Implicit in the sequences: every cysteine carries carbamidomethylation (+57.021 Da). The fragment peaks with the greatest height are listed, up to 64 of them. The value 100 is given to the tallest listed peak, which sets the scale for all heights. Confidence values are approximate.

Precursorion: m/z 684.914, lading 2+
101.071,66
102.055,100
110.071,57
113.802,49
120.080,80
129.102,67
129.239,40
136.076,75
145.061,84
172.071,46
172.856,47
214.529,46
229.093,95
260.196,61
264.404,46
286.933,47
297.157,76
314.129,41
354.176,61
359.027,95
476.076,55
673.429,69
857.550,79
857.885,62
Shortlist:
1. GNGLGLALSLQVVK (0.90)
Mods: none
Theoretical neutral mass: 1367.8136 Da
Share of listed intensity explained: 27%
Protein: Sensor histidine kinase FlgS (flgS, O25026)
Residues: 344-357
Species: Helicobacter pylori
Neutral mass: 1367.813 Da
Fragment annotation:
673.43,y6
857.55,y8
172.07,b2
229.09,b3
129.10,y1-H2O
101.07,Imm-Q

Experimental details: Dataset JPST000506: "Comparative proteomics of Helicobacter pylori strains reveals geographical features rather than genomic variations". The sample: organism: Helicobacter pylori. The digesting enzyme was trypsin.